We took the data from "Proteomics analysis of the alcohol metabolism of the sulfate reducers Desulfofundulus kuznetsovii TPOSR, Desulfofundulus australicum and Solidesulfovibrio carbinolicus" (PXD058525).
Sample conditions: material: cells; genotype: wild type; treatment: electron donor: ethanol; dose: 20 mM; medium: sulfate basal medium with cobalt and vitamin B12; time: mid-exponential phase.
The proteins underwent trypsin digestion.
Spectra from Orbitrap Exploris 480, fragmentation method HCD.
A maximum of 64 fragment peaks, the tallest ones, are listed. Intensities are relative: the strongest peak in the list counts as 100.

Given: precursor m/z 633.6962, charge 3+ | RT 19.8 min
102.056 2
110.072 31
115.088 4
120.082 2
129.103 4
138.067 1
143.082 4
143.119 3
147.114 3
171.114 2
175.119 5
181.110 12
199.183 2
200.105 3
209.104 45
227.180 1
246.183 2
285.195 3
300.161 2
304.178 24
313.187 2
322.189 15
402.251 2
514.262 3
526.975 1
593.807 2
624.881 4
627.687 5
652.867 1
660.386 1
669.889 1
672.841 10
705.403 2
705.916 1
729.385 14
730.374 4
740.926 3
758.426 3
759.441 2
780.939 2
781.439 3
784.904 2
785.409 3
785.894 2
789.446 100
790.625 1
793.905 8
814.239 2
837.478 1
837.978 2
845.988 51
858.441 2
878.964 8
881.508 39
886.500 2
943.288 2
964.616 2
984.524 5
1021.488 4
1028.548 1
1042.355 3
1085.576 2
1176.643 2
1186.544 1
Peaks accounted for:
- y1 +R, 175.12
- y3 +QV, 402.25
- y6 +NLE, 758.43
- y8 +PE, 984.52
- y11++ +VVR, 669.89
- y12++ +A, 705.40
- y13++ +A, 740.93
- y14++ +P, 789.45
- y15++ +L, 845.99
- y16++ +A, 881.51
- b2 +HA, 209.10
- b3 +L, 322.19
- b7, 660.39
- b8 +V, 759.44
- y4-NH3, 514.26
- y14-NH3++, 780.94
- y15-NH3++, 837.48
- b3-H2O, 304.18
- a2, 181.11
- parent-H2O+++, 627.69
- internal-AA-CO, 115.09
- internal-AA, 143.08
- internal-AV-CO, 143.12
- internal-AV, 171.11
- Imm-E, 102.06
- Imm-H, 110.07
- y14-NH3++ isotope, 781.44
- y15-NH3++ isotope, 837.98
Potential peptides:
1) HALPAAVVRPENLEQVR (high, 99%)
PTMs: none
Chemical formula: C83H139N27O24
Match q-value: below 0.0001